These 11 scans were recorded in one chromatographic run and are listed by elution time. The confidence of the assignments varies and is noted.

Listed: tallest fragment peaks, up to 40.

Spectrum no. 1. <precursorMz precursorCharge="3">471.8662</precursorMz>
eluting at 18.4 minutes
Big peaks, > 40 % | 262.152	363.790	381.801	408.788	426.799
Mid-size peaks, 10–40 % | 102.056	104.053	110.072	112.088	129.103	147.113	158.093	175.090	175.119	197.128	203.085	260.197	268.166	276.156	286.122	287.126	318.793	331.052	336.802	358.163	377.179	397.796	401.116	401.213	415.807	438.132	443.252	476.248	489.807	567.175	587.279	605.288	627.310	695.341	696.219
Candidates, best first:
#1 VREEEIEVDSR + an iron(III) ion in place of three protons (+52.911 Da) (site open), probability 0.90
Source protein: Nucleolar and coiled-body phosphoprotein 1 (NOLC1, Q14978)
Assignments: 102.06 -> imm(E), 112.09 -> imm(R-NH3), 158.09 -> y1-NH3+, 175.12 -> y1+, 262.15 -> y2+, 377.18 -> y3+, 438.13 -> b3+, 476.25 -> y4+, 567.18 -> b4+, 587.28 -> y5-H2O+, 605.29 -> y5+, 696.22 -> b5+

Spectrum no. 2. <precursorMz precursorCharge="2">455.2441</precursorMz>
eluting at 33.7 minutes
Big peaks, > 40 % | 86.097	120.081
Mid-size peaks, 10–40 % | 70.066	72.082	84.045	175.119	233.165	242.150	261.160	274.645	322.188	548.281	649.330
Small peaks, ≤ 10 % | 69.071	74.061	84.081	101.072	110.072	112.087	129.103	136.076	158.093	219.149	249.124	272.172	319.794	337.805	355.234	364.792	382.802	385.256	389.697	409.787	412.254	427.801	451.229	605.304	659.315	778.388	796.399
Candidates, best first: none found

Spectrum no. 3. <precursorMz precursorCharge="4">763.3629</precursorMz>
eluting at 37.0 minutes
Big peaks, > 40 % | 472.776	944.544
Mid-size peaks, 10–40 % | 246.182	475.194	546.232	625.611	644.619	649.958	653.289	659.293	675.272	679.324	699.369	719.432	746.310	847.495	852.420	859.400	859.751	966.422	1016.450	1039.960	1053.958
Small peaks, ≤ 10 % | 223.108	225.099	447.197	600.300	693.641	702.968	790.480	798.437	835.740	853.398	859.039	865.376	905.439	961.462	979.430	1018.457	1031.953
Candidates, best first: no reliable match

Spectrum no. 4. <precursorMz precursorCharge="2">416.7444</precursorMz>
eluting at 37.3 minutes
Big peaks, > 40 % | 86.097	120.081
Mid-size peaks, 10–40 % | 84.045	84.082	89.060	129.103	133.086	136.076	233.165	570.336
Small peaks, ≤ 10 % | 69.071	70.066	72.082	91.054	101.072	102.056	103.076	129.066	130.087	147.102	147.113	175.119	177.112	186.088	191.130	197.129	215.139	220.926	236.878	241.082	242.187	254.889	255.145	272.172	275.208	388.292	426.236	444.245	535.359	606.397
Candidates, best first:
#1 KVERGSR isolated at M+1, probability 0.30
#2 TIDDLKK, probability 0.25
#3 something else, probability 0.45
Assignments for the leading candidate: 72.08 -> imm(V), 84.05 -> imm(E-H2O), 84.08 -> imm(K-NH3), 102.06 -> imm(E), 175.12 -> y1+, 570.34 -> b5+

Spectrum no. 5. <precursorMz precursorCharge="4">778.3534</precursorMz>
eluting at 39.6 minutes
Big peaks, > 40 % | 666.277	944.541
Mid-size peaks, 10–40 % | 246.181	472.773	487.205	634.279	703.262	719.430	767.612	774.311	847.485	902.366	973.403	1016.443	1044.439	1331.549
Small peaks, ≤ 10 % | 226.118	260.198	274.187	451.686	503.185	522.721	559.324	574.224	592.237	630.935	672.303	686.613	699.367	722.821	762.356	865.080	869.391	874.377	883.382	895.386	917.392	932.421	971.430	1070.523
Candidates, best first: no confident match

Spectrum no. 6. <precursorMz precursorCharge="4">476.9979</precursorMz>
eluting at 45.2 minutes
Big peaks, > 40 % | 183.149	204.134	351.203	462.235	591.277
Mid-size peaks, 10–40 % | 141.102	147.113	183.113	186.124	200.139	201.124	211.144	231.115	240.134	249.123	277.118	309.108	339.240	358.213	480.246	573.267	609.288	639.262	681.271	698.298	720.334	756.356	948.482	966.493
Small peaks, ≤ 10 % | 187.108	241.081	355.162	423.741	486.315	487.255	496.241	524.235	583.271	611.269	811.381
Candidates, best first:
#1 N(-17.03)LDEKDLKPLFEEFGK, probability 0.70
#2 something else, probability 0.30
Assignments: 147.11 -> y1+, 183.11 -> a2+, 183.15 -> int. PL-CO, 186.12 -> y2-H2O+, 187.11 -> y2-NH3+, 204.13 -> y2+, 211.14 -> int. PL, 249.12 -> int. FE-CO, 277.12 -> int. FE, 309.11 -> b3-NH3+, 339.24 -> int. LKP, 351.20 -> y3+, 358.21 -> int. PLF, 462.24 -> y4-H2O+, 480.25 -> y4+, 487.26 -> int. PLFE, 583.27 -> b5+, 591.28 -> y5-H2O+, 609.29 -> y5+, 681.27 -> b6-NH3+, 698.30 -> b6+, 756.36 -> y6+, 811.38 -> b7+, 948.48 -> y8-H2O+, 966.49 -> y8+

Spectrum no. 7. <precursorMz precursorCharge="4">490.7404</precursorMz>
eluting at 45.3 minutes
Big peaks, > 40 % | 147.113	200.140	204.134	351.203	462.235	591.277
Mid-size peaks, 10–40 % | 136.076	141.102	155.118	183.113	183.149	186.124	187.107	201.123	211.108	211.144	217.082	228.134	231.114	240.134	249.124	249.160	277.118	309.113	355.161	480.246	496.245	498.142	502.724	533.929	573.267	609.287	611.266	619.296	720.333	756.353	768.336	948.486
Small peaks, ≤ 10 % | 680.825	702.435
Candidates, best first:
#1 NLDEKDLKPLFEEFGK + a calcium ion in place of two protons (+37.947 Da) (site open), probability 0.90
Source protein: CUGBP Elav-like family member 4 (CELF4, Q9BZC1)
Assignments: 147.11 -> y1+, 183.15 -> int. PL-CO, 186.12 -> y2-H2O+, 187.11 -> y2-NH3+, 200.14 -> a2+, 204.13 -> y2+, 211.11 -> b2-NH3+, 211.14 -> int. PL, 228.13 -> b2+, 249.12 -> int. FE-CO, 277.12 -> int. FE, 351.20 -> y3+, 462.24 -> y4-H2O+, 480.25 -> y4+, 591.28 -> y5-H2O+, 609.29 -> y5+, 680.83 -> y11++, 756.35 -> y6+, 948.49 -> y8-H2O+

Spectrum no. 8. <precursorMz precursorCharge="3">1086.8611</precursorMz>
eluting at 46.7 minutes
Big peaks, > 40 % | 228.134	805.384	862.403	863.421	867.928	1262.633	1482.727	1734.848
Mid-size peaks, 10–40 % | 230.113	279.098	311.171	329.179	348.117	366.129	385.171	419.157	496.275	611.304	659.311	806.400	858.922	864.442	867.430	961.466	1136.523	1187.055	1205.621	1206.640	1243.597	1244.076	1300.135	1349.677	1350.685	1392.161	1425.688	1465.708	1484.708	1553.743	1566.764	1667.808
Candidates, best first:
#1 INTQWLLTSGTTEANAWKSTLVGHDTFTK and a calcium ion in place of two protons (+37.947 Da), position not fixed by the fragments, probability 0.40
#2 something else, probability 0.60
Assignments: 228.13 -> b2+, 311.17 -> b3-H2O+, 329.18 -> b3+, 496.28 -> y4+, 611.30 -> y5+, 805.38 -> y7+, 1136.52 -> y21-NH3++, 1187.06 -> y22-NH3++, 1205.62 -> y11+, 1243.60 -> y23-NH3++, 1300.14 -> y24-NH3++, 1465.71 -> y26++

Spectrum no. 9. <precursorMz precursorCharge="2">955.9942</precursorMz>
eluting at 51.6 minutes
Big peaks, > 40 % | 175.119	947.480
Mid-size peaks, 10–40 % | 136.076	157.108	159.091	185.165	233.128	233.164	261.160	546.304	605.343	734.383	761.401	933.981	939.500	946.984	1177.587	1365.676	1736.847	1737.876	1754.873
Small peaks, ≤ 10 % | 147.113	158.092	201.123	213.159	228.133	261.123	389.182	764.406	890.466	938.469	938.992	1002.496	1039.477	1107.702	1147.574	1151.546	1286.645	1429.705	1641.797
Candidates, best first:
#1 RLFEAFGNIEECTILR, probability 0.90
Monoisotopic mass: 1909.9720 Da; Error: +1.0 ppm; Bond coverage: 7 of 15; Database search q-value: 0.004; Source protein: CUGBP Elav-like family member 4 (CELF4, Q9BZC1)
Assignments: 157.11 -> y1-H2O+, 158.09 -> y1-NH3+, 175.12 -> y1+, 228.13 -> int. NI, 233.16 -> int. LF-CO, 261.16 -> int. LF, 546.30 -> b4+, 605.34 -> y5+, 734.38 -> y6+, 764.41 -> b6+, 946.98 -> precursor-H2O++, 947.48 -> precursor-NH3++, 1147.57 -> y10+, 1177.59 -> b10+, 1365.68 -> y12+, 1641.80 -> y14+, 1736.85 -> b15+, 1754.87 -> y15+

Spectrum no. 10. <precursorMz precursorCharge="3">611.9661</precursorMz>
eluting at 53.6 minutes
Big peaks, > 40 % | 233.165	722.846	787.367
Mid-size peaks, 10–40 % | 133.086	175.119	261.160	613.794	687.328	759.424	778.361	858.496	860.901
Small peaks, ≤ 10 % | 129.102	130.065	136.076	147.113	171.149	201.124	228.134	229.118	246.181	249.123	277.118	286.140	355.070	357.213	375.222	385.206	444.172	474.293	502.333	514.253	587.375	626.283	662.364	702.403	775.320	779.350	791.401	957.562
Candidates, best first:
#1 LFEAFGNIEEC(+57.02)TILR, carrying a sodium ion in place of a proton (+21.982 Da) at an undetermined site, probability 0.90
Source protein: CUGBP Elav-like family member 4 (CELF4, Q9BZC1)
Assignments: 175.12 -> y1+, 228.13 -> int. NI, 233.17 -> a2+, 249.12 -> int. FE-CO, 261.16 -> b2+, 277.12 -> int. FE, 502.33 -> y4+, 613.79 -> y10++, 662.36 -> y5+, 687.33 -> y11++, 722.85 -> y12++, 778.36 -> y13-H2O++, 787.37 -> y13++, 791.40 -> y6+, 860.90 -> y14++

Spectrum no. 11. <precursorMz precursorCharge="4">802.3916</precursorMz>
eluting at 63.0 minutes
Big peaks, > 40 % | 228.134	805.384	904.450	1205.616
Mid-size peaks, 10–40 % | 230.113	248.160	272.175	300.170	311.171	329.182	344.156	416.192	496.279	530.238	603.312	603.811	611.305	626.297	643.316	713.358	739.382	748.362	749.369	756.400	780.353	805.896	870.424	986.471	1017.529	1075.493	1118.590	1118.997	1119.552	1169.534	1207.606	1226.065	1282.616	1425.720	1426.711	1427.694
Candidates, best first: no peptide assigned

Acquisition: In terms of species, the sample is from Homo sapiens. Experimental condition: method: Orbitrap Fusion Lumos, label-free. Enzyme: trypsin. Peptide fragmentation: HCD.